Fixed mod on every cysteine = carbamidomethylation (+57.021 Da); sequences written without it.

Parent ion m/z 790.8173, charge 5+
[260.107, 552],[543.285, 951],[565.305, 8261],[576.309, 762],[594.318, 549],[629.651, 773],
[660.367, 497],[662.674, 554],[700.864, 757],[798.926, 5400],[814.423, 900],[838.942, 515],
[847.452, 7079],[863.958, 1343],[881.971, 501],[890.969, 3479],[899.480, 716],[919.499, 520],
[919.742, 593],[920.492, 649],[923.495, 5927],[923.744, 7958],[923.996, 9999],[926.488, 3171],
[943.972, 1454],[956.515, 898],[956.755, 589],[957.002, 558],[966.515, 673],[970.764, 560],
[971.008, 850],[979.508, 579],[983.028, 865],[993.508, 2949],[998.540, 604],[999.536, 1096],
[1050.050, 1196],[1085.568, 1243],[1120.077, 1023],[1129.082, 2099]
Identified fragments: 260.107 b3 | 565.305 y16 3+ | 594.318 y17 3+ | 629.651 b17 3+ | 660.367 y6 | 662.674 b18 3+ | 700.864 y13 2+ | 798.926 y15 2+ | 838.942 y16-NH3 2+ | 847.452 y16 2+ | 881.971 y17-H2O 2+ | 890.969 y17 2+ | 926.488 y18 2+ | 943.972 b17 2+ | 983.028 y19 2+ | 993.508 b18 2+ | 998.540 y28 3+ | 1050.050 b19 2+ | 1085.568 b20 2+ | 1120.077 b21-H2O 2+ | 1129.082 b21 2+
Putative IDs:
- AGMPAMERLPPERPQPQVLASPPVQNGGLRDSSLTPR, probability 90%
Modified residues: none
Calculated mass: 3949.0415 Da
Precursor error: +2.2 ppm
Share of listed intensity explained: 55%

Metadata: Sample from Homo sapiens. Enzyme: trypsin. The peptide ions were fragmented by HCD.